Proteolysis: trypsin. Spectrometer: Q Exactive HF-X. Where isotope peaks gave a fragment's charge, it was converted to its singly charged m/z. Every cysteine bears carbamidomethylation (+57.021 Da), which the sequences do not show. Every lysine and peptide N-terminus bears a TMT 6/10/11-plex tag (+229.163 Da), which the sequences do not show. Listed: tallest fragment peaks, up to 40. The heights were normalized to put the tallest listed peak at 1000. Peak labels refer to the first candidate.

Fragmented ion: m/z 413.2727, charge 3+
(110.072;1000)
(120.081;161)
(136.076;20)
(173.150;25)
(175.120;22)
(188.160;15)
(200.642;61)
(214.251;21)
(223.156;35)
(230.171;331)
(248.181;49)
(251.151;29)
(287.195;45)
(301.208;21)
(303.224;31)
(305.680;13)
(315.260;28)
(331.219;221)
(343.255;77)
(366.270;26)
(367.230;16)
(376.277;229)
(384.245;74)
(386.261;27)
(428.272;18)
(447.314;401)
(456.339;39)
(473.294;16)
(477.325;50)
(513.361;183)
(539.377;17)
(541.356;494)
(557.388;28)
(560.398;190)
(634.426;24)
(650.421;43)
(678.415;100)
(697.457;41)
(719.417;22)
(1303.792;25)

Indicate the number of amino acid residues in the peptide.
Its length is 7 residues.

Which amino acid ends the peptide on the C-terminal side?
Lysine (K).

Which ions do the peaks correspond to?
110.072 = H immonium | 223.156 = internal LH-28 | 230.171 = intact tag | 251.151 = internal LH | 303.224 = a1 | 331.219 = b1 | 376.277 = y1 | 428.272 = b2 | 447.314 = y2 | 513.361 = a3 | 541.356 = b3 | 560.398 = y3 | 650.421 = a4 | 678.415 = b4 | 697.457 = y4

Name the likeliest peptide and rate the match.
- TPLHLAK - high, 99%

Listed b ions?
b1, b2, b3 and b4.

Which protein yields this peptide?
Ankyrin repeat domain-containing protein 54 (ANKRD54, Q6NXT1), residues 211 to 217.

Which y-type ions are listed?
y1, y2, y3 and y4.

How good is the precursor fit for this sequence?
The calculated m/z is 413.2726, so the error is +0.2 ppm.